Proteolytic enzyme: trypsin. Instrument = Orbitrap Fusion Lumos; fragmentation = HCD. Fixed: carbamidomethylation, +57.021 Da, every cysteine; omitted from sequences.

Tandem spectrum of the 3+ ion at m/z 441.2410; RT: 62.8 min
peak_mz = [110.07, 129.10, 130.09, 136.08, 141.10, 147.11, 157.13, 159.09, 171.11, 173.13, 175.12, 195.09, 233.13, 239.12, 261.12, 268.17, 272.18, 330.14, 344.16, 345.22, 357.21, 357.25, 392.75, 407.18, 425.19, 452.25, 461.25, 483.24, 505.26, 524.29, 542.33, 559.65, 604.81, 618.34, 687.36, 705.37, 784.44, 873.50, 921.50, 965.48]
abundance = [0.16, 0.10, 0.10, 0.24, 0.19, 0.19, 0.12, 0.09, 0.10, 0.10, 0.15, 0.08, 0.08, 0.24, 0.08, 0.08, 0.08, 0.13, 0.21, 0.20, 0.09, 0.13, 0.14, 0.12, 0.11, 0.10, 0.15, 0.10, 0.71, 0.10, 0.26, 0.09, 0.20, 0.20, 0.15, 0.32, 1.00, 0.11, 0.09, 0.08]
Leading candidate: ITAAPYSLCGLR, fairly confident, 90%
Molecular formula: C58H96N16O17S | Monoisotopic mass: 1320.6860 Da | Matched intensity: 36% | Bond coverage: 7 of 11 | Observed mass: 1320.701 Da | Residues whose order the peaks leave open: T2-A4, P5-Y6, G10-L11
Assigned peaks: y1 = 175.12; y3 = 345.22; y4 = 505.26; y5 = 618.34; y6 = 705.37; y8 = 965.48; y8^2+ = 483.24; y11^2+ = 604.81; b4 = 357.21; y6-H2O = 687.36; b3-H2O = 268.17; Imm-Y = 136.08